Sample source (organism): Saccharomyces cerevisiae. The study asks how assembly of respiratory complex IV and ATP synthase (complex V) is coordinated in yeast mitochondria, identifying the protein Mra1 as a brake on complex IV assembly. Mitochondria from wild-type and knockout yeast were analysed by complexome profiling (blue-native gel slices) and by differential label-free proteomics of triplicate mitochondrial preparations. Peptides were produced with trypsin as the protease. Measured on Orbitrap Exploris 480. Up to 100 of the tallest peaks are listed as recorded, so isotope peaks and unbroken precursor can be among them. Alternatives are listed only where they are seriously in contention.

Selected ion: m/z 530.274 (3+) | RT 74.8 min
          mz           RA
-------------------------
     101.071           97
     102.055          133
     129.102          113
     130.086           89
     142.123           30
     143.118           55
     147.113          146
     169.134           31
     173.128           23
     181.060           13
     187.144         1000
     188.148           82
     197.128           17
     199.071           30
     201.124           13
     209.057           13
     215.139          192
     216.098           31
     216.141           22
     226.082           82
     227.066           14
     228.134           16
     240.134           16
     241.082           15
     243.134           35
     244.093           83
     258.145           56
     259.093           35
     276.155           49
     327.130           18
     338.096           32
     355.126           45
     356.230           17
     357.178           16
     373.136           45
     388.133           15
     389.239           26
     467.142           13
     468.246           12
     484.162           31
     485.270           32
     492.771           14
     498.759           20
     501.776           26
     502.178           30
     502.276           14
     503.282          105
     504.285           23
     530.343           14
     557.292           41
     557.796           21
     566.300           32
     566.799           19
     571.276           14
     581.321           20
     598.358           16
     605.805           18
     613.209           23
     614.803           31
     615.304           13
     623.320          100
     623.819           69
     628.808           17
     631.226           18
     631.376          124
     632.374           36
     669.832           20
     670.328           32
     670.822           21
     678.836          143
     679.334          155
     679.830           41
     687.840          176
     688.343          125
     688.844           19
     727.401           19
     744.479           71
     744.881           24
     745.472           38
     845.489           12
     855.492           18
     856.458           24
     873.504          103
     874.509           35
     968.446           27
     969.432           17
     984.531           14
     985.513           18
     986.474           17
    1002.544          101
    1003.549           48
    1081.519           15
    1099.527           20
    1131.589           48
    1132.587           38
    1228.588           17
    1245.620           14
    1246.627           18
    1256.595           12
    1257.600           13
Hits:
1. TLENEEEIKNLEK, probability 99%
Modifications: none
Chemical formula: C67H113N17O27
Bond coverage: 10 of 12
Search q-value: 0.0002
Protein match: Respiratory supercomplex factor 1, mitochondrial (RCF1, Q03713)
Organism: Saccharomyces cerevisiae
Peak assignments: 102.055 [imm E] | 129.102 [y1-H2O] | 130.086 [y1-NH3] | 147.113 [y1] | 187.144 [a2] | 188.148 [a2 13C] | 197.128 [b2-H2O] | 215.139 [b2] | 216.098 [int. EN-CO] | 216.141 [b2 13C] | 226.082 [int. EN-H2O] | 228.134 [int. NL] | 241.082 [int. EE-H2O] | 243.134 [int. LE] | 244.093 [int. EN] | 258.145 [y2-H2O] | 259.093 [int. EE] | 276.155 [y2] | 355.126 [int. ENE-H2O] | 356.230 [int. IKN] | 357.178 [int. LEN] | 373.136 [int. ENE] | 388.133 [int. EEE] | 389.239 [y3] | 485.270 [y4-H2O] | 492.771 [y8-H2O++] | 501.776 [y8++] | 502.178 [int. ENEE] | 502.276 [y8++ 13C] | 503.282 [y4] | 504.285 [y4 13C] | 557.292 [y9-H2O++] | 557.796 [y9-H2O++ 13C] | 566.300 [y9++] | 566.799 [y9++ 13C] | 614.803 [y10-NH3++] | 615.304 [y10-NH3++ 13C] | 623.320 [y10++] | 623.819 [y10++ 13C] | 631.376 [y5] | 632.374 [y5 13C] | 678.836 [y11-H2O++] | 679.334 [y11-NH3++] | 679.830 [y11-NH3++ 13C] | 687.840 [y11++] | 688.343 [y11++ 13C] | 688.844 [y11++ 13C2] | 855.492 [y7-H2O] | 873.504 [y7] | 874.509 [y7 13C] | 984.531 [y8-H2O] | 985.513 [y8-NH3] | 1002.544 [y8] | 1003.549 [y8 13C] | 1131.589 [y9] | 1132.587 [y9 13C] | 1245.620 [y10] | 1246.627 [y10 13C]